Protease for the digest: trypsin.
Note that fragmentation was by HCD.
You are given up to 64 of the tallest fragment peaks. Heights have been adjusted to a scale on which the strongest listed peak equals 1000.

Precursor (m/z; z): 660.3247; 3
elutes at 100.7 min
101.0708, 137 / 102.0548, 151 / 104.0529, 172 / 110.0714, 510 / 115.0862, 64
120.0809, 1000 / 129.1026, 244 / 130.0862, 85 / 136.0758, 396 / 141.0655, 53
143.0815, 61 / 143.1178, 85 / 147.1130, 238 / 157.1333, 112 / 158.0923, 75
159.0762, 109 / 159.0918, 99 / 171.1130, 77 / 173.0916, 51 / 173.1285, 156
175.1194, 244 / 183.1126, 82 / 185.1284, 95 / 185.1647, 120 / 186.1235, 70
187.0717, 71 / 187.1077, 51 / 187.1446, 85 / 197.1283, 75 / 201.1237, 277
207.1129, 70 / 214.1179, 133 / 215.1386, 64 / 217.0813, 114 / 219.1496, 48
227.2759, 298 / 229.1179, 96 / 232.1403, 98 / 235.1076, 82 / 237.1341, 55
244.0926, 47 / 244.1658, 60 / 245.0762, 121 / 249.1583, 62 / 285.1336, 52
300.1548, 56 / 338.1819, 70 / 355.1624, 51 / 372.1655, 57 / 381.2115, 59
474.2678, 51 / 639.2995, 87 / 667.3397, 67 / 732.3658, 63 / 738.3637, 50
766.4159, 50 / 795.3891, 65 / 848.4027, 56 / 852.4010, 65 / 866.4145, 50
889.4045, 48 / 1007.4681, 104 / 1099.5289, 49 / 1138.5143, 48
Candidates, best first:
1. YAHVTFFFNGGVEESFK (probable, 90%)
Mods: none
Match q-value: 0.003
Neutral mass: 1977.952 Da
Peak annotations: 147.1130 y1 | 381.2115 y3 | 639.2995 y5 | 738.3637 y6 | 795.3891 y7 | 852.4010 y8 | 235.1076 b2 | 372.1655 b3 | 866.4145 b7 | 129.1026 y1-H2O | 130.0862 y1-NH3 | 848.4027 b7-H2O | 207.1129 a2 | 214.1179 internal GGV | 338.1819 internal HVT | 102.0548 imm. E | 110.0714 imm. H | 120.0809 imm. F | 136.0758 imm. Y